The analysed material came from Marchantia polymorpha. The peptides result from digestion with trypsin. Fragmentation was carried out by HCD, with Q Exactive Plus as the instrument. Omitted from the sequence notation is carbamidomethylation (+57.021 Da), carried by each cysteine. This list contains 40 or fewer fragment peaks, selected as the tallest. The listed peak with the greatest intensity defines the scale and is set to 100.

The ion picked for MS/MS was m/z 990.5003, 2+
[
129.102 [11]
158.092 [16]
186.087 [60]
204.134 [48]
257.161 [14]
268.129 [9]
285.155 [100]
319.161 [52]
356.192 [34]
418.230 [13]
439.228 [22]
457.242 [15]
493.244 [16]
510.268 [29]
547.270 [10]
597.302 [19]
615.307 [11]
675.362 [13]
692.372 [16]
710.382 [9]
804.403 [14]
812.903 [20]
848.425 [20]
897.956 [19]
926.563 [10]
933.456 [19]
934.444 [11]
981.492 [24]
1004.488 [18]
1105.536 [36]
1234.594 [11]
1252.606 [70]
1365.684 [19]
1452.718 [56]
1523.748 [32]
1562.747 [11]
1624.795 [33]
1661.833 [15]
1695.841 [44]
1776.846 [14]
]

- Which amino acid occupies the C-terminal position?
  Lysine, K.

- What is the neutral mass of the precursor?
  1978.986 Da, where the mass equals 2 times (m/z − 1.00728).

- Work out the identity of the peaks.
  m/z 204.13: y(2)
m/z 319.16: y(3)
m/z 418.23: y(4)
m/z 547.27: y(5)
m/z 675.36: y(6)
m/z 804.40: y(7)
m/z 933.46: y(8)
m/z 1004.49: y(9)
m/z 1105.54: y(10)
m/z 1252.61: y(11)
m/z 1365.68: y(12)
m/z 1452.72: y(13)
m/z 1523.75: y(14)
m/z 1624.80: y(15)
m/z 812.90: y(15)++
m/z 1695.84: y(16)
m/z 848.43: y(16)++
m/z 897.96: y(17)++
m/z 186.09: b(2)
m/z 285.16: b(3)
m/z 356.19: b(4)
m/z 457.24: b(5)
m/z 615.31: b(7)
m/z 1562.75: b(15)
m/z 1661.83: b(16)
m/z 1776.85: b(17)
m/z 129.10: y(1)-H2O
m/z 1234.59: y(11)-H2O
m/z 268.13: b(3)-NH3
m/z 439.23: b(5)-H2O
m/z 510.27: b(6)-H2O
m/z 597.30: b(7)-H2O
m/z 710.38: b(8)-H2O
m/z 158.09: a(2)
m/z 257.16: a(3)
m/z 981.49: p-H2O++

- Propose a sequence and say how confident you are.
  {"NAVATASIFTAEEKEVN[Deamidated]GK": 0.99}

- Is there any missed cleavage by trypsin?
  The missed-cleavage count is 1, with no cut after K14.